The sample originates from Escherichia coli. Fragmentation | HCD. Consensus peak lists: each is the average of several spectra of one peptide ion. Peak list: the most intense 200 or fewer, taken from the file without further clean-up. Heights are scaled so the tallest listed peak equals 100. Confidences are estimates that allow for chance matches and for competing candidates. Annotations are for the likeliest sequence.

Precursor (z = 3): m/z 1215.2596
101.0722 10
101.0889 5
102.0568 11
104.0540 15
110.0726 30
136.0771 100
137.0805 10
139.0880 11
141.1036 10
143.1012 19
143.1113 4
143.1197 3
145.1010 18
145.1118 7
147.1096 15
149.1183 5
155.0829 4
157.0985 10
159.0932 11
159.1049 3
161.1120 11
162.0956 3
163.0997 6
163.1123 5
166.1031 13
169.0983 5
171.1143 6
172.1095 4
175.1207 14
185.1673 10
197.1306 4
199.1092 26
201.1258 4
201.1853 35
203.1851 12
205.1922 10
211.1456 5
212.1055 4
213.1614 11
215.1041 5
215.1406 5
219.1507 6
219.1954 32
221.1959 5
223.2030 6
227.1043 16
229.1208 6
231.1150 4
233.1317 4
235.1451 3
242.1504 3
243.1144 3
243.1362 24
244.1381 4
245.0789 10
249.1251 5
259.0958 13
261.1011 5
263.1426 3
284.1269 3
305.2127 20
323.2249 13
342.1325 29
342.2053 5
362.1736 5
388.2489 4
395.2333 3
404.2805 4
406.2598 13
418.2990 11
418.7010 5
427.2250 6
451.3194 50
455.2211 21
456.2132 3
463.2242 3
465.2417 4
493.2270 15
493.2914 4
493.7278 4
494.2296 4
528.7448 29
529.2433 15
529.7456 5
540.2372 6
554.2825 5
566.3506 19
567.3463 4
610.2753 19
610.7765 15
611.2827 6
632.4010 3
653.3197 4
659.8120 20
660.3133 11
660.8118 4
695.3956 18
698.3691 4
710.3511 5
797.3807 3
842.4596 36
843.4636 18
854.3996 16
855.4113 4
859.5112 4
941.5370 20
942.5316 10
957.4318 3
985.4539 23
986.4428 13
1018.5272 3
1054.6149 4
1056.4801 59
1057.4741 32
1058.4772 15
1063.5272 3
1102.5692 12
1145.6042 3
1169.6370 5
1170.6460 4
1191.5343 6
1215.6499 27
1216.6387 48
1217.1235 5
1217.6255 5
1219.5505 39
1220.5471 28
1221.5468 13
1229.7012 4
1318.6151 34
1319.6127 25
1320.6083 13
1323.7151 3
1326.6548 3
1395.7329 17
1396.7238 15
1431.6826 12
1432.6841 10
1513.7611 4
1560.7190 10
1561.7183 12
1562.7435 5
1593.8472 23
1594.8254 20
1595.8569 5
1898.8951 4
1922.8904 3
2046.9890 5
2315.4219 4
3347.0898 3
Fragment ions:
m/z 451.3194: y1
m/z 566.3506: y2
m/z 695.3956: y3
m/z 842.4596: y4
m/z 941.5370: y5
m/z 1054.6149: y6
m/z 1169.6370: y7
m/z 1395.7329: y9
m/z 698.3691: y9++
m/z 1593.8472: y11
m/z 406.2598: b1
m/z 493.2914: b2
m/z 710.3511: b4
m/z 797.3807: b5
m/z 854.3996: b6
m/z 985.4539: b7
m/z 1056.4801: b8
m/z 1219.5505: b9
m/z 1318.6151: b10
m/z 1431.6826: b11
m/z 1560.7190: b12
m/z 1191.5343: a9
m/z 342.1325: internal-DEP
m/z 342.2053: internal-VLE
m/z 362.1736: internal-FVD
m/z 455.2211: internal-PEDI
m/z 540.2372: internal-PTPED
m/z 554.2825: internal-PEDIV
m/z 653.3197: internal-PTPEDI
m/z 102.0568: imm E
m/z 104.0540: imm M
m/z 136.0771: imm Y
m/z 305.2127: whole tag
m/z 137.0805: imm Y iso1
m/z 567.3463: y2 iso1
m/z 843.4636: y4 iso1
m/z 855.4113: b6 iso1
m/z 942.5316: y5 iso1
m/z 986.4428: b7 iso1
m/z 1057.4741: b8 iso1
m/z 1058.4772: b8 iso2
m/z 1170.6460: y7 iso1
m/z 1220.5471: b9 iso1
m/z 1221.5468: b9 iso2
m/z 1319.6127: b10 iso1
m/z 1320.6083: b10 iso2
m/z 1396.7238: y9 iso1
m/z 1432.6841: b11 iso1
m/z 1561.7183: b12 iso1
m/z 1562.7435: b12 iso2
m/z 1594.8254: y11 iso1
Suggested sequence: [iTRAQ8plex]-TSGC[Carbamidomethyl]SGMAYVLEFVDEPTPEDIVFEDK[iTRAQ8plex] [99%]
Modifications: an iTRAQ 8-plex tag on the N-terminus, carbamidomethylation on C4 and an iTRAQ 8-plex tag on K27 | Theoretical neutral mass: 3642.7571 Da | Cleavages seen: 20 of 26 | Protein match: Iron-binding protein IscA (iscA, P0AAC8) | Organism: Escherichia coli | Order taken from the database: G3-C4, F13-E16, P17-T18, P19-E20